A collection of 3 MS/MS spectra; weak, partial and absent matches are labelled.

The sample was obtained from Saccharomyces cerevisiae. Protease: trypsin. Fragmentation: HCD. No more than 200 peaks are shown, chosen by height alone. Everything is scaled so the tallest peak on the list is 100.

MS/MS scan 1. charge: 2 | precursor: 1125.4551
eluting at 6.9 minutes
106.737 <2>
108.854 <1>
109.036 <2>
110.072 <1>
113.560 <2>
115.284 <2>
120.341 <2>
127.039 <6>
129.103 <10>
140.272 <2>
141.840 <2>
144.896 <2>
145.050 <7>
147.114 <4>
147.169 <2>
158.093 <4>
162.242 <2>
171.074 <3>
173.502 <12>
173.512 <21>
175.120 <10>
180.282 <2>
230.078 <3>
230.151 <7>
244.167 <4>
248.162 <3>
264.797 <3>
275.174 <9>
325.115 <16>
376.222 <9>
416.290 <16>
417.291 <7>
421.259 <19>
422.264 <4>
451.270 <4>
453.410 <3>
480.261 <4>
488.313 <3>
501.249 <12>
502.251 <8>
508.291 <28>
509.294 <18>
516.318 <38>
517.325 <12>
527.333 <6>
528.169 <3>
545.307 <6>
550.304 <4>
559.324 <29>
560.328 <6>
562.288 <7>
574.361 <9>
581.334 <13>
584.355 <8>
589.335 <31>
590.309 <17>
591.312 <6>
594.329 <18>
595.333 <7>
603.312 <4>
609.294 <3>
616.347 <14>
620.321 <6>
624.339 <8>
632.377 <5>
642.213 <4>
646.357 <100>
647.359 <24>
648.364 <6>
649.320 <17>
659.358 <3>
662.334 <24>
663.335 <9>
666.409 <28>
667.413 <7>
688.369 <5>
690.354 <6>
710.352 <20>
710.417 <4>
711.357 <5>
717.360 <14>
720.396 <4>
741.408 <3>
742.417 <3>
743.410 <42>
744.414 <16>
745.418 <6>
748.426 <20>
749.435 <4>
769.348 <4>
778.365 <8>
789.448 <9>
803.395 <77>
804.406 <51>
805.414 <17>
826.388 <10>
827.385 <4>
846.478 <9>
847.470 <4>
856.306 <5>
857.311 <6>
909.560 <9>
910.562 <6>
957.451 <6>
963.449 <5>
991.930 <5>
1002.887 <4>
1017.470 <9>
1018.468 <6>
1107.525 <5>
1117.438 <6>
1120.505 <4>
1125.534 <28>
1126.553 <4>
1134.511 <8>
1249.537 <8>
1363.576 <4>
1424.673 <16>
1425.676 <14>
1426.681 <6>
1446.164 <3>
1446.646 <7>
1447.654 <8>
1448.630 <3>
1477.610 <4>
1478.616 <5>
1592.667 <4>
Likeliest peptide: NDSNNNNNNN(deam)GNNAESGETKQ
Posterior probability: 90%
Molecular formula: C82H128N32O43 | Precursor mass error: +6.4 ppm | Matched intensity: 6% | Protein match: Import motor subunit, mitochondrial (SSC1, P0CS90) | Residues: 634-654
Peaks accounted for:
mz,ion
230.078,b2
275.174,y2
376.222,y3
528.169,b5-17
562.288,y5
642.213,b6-17
649.320,y6
778.365,y7
963.449,y9
1134.511,y11
1249.537,y12
1363.576,y13

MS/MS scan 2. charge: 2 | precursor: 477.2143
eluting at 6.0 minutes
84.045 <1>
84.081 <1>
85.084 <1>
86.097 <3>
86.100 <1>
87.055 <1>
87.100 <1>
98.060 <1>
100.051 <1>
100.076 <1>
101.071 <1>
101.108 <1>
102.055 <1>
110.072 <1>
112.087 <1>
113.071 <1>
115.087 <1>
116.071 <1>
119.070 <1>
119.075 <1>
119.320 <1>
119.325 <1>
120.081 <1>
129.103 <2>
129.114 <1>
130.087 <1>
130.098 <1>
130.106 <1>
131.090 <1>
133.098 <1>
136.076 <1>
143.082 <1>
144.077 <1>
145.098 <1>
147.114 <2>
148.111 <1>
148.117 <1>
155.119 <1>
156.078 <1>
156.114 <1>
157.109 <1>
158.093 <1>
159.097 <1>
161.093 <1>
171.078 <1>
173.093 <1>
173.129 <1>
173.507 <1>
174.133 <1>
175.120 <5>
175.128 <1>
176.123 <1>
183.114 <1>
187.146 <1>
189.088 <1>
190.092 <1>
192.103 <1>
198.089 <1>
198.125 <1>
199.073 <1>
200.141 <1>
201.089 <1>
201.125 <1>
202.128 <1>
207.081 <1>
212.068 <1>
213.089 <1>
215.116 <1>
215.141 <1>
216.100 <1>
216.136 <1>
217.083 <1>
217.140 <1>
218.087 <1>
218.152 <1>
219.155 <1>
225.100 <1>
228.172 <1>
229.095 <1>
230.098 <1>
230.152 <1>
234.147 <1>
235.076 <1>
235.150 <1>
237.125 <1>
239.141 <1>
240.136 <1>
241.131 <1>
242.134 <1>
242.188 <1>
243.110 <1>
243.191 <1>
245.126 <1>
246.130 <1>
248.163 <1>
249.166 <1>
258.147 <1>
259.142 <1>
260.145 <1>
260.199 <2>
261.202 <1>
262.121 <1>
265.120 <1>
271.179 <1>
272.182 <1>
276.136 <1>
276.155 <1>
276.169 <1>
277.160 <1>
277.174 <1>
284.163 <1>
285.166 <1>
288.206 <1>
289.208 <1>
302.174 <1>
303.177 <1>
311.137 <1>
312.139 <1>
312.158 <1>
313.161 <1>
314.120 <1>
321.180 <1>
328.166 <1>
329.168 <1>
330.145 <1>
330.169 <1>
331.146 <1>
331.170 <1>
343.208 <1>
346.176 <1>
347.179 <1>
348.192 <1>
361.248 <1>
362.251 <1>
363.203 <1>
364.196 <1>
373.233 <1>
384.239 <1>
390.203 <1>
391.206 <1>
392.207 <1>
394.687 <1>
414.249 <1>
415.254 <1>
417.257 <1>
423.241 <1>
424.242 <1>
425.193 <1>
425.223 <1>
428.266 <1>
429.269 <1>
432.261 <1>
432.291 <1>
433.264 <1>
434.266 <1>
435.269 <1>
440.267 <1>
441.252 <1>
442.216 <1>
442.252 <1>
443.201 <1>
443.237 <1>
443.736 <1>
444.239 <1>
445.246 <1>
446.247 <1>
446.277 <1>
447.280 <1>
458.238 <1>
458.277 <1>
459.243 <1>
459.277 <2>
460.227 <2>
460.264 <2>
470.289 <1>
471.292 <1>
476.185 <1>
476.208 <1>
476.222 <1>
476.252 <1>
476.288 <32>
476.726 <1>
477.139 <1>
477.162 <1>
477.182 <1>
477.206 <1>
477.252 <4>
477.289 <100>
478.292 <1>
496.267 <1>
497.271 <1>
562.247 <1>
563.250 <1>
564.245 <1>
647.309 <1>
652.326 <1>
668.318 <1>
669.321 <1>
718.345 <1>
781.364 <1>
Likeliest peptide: unassigned

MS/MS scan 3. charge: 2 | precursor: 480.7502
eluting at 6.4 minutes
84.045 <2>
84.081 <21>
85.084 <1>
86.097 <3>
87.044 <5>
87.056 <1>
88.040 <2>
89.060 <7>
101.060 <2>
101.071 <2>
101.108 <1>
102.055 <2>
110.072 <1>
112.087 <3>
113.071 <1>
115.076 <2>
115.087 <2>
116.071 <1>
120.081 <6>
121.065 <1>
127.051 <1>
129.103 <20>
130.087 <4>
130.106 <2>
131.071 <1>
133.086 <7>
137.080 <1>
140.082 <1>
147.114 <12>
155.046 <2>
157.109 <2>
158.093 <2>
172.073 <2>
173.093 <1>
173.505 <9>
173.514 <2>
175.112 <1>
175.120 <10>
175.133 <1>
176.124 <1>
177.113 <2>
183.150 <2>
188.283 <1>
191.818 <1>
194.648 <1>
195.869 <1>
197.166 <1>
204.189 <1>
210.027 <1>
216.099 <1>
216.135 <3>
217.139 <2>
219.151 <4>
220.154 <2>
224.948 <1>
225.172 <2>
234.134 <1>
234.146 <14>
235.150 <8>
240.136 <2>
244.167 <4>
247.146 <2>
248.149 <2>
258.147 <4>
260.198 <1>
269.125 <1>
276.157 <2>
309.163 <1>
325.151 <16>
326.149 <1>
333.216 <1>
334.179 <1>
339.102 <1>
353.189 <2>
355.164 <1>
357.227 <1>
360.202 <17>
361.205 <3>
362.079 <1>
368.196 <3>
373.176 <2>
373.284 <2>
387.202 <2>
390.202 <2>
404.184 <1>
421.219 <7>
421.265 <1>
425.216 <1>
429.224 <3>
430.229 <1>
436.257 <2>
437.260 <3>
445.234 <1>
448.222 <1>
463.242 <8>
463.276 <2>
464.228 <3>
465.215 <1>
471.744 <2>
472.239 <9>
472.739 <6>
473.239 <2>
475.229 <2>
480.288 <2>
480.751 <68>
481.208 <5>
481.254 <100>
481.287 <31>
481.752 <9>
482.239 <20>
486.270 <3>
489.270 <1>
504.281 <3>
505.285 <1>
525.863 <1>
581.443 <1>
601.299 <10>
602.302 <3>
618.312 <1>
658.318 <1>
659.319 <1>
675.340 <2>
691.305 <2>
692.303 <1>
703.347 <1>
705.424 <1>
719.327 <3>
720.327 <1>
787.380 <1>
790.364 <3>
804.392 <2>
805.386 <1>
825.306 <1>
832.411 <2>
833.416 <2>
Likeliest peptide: RISEN(deam)GQR
Posterior probability: 99%
Molecular formula: C37H65N15O15 | Precursor mass error: +7.7 ppm | Matched intensity: 26%
Peaks accounted for:
mz,ion
84.045,imm. E-18
86.097,imm. L/I
101.071,imm. Q
102.055,imm. E
112.087,imm. R-17
157.109,y1-18
158.093,y1-17
175.120,y1
176.124,y1 isotope
357.227,b3
360.202,y3
361.205,y3 isotope
471.744,prec-18^2+
472.239,prec-17^2+
472.739,prec-17^2+ isotope
473.239,prec-17^2+ 2nd isotope
475.229,y4
480.751,prec^2+
486.270,b4
601.299,b5
602.302,b5 isotope
658.318,b6
691.305,y6
692.303,y6 isotope
804.392,y7